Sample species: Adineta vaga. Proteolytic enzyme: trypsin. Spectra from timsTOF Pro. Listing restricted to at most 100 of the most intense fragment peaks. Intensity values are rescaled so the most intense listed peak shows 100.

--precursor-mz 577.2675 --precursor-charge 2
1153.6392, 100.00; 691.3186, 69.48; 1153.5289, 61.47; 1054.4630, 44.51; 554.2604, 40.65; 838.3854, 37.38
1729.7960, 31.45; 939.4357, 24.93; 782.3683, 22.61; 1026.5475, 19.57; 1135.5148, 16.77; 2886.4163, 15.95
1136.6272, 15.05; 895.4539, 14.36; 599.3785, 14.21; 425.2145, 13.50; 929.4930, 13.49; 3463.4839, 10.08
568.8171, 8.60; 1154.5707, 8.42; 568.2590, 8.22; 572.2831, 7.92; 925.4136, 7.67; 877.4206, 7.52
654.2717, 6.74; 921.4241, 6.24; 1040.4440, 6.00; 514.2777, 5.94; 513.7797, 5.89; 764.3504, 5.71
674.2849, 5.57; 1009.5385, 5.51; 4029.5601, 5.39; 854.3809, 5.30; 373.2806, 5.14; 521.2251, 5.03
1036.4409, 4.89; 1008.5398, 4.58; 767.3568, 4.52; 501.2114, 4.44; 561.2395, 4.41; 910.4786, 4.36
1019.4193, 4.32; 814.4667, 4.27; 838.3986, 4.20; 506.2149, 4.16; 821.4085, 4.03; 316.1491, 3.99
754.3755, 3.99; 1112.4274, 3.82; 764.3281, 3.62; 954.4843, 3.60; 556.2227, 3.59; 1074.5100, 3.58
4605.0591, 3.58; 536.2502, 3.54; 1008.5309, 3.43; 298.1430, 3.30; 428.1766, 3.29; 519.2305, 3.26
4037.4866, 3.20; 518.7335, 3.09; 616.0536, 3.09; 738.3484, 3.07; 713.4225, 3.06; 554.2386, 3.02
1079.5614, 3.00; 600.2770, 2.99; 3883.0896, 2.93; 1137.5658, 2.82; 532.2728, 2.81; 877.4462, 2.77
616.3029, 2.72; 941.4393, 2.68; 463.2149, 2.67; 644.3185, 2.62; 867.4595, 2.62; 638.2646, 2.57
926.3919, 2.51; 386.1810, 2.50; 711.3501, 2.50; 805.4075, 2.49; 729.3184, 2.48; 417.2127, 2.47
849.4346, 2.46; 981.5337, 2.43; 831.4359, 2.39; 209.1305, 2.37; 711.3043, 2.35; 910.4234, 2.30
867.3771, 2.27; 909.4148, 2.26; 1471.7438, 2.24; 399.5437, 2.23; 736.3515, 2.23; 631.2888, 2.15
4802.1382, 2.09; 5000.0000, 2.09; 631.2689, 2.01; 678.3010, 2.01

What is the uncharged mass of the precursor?
1152.520 Da [(m/z − 1.00728) × 2].

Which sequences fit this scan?
VDTFHESYR [very high]

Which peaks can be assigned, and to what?
298.14 b3-18 | 316.15 b3 | 386.18 internal TFH | 425.21 y3 | 463.21 b4 | 501.21 internal DTFH | 518.73 y8-18^2 | 519.23 y8-18^2+i | 536.25 y4-18 | 554.26 y4 | 568.26 precursor-18^2 | 572.28 a5 | 600.28 b5 | 674.28 y5-17 | 691.32 y5 | 711.30 b6-18 | 729.32 b6 | 838.39 y6 | 921.42 y7-18 | 939.44 y7 | 1036.44 y8-18 | 1054.46 y8 | 1153.53 precursor